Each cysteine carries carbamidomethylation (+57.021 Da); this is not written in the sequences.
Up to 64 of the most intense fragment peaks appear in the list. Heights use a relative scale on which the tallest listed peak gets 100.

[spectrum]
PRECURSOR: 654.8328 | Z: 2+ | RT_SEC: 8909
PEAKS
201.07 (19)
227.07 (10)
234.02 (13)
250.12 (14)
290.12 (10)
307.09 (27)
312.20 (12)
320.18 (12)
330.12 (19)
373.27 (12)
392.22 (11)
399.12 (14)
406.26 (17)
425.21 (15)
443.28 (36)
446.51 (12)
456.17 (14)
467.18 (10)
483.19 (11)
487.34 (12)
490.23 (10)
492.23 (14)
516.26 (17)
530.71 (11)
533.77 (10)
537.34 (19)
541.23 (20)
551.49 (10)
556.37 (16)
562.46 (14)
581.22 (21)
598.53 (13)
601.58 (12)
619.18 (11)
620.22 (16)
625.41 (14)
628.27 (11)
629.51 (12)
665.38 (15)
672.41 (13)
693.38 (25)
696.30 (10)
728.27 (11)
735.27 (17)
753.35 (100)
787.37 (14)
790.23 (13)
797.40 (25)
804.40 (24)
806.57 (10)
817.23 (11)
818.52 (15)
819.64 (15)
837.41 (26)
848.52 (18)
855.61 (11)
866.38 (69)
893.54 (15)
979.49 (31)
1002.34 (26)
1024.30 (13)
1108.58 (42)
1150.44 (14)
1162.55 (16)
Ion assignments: {"y2": 307.09, "y3": 406.26, "y4": 537.34, "y6": 753.35, "y7": 866.38, "y8": 979.49, "y8^2": 490.23, "y9": 1108.58, "b2": 201.07, "b3": 330.12, "b4": 443.28, "b5": 556.37, "b10": 1162.55, "y2-NH3": 290.12, "b3-H2O": 312.20, "b4-H2O": 425.21}
Proposed peptides: {"SLELLDTMVCK": 0.99}
Calculated monoisotopic mass: 1307.6465 Da; Mass error: +3.5 ppm; Intensity explained: 40%; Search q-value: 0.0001

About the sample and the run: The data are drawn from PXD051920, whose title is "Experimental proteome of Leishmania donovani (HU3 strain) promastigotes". The material is from Leishmania donovani. The sample: strain: HU3; material: promastigote cells; time: mid-logarithmic growth phase; medium: RPMI with 10% fetal bovine serum and hemin. Peptides were generated by digestion with trypsin. The data come from LTQ Orbitrap Velos. Fragment m/z values are accurate only to about 0.5.